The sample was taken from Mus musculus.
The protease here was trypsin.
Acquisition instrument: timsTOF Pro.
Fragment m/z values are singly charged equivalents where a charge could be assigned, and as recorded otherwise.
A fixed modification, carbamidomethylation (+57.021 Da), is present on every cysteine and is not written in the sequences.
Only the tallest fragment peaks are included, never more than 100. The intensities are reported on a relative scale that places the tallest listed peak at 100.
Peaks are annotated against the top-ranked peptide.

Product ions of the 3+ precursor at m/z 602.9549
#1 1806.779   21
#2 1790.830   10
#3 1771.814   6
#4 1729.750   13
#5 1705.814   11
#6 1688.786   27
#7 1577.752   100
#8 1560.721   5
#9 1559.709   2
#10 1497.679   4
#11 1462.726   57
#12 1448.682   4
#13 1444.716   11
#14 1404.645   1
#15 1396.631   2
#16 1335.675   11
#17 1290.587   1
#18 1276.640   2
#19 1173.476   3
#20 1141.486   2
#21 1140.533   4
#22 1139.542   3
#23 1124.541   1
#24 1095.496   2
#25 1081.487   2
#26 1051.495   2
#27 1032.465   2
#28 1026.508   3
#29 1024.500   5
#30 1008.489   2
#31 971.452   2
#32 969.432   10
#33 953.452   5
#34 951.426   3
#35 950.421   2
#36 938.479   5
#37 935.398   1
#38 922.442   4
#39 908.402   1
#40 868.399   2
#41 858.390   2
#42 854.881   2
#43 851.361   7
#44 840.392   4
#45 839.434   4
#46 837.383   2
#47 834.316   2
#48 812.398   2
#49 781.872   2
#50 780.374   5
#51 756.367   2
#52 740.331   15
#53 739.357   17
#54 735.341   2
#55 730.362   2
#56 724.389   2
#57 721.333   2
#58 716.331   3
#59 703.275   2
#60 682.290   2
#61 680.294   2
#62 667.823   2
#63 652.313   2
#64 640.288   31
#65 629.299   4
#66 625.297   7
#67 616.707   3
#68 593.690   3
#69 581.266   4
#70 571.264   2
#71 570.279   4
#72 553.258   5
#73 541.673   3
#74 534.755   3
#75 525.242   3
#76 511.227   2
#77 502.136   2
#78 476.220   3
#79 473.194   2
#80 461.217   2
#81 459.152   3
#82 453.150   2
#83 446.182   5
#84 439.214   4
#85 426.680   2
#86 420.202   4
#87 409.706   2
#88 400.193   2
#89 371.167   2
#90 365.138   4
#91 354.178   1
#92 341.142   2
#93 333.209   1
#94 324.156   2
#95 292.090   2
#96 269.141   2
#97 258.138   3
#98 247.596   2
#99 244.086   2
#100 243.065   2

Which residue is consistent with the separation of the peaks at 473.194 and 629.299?
Gap 156.105: arginine (R), residue mass 156.101.

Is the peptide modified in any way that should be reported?
No reportable modification.

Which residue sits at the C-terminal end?
Lysine (K)

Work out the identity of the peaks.
y3 +YEK (439.214) | y4 +N (553.258) | y5 +S (640.288) | y6 +V (739.357) | y8 +DV (953.452) | y11²⁺ +RPQ (667.823) | y12 +Q (1462.726) | y13 +D (1577.752) | y14 +Q (1705.814) | b4 (473.194) | b5 +R (629.299) | b8 +PQD (969.432) | b9²⁺ +V (534.755) | y2-H2O (258.138) | y6-H2O (721.333) | y10-NH3²⁺ (581.266) | y12-H2O (1444.716) | y13-H2O (1559.709) | y13-NH3 (1560.721) | y13-H2O²⁺ (780.374) | y14-NH3 (1688.786) | b7-NH3 (837.383) | b8-H2O (951.426) | b8-H2O²⁺ (476.220) | b9-NH3 (1051.495) | int PQD (341.142) | int DQR (400.193)

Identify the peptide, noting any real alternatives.
TQDQRPQDVVSNYEK - 99%

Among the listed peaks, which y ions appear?
y3, y4, y5, y6, y8, y11, y12, y13 and y14.

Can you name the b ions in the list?
b4, b5, b8 and b9.

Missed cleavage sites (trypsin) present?
Missed cleavages: none.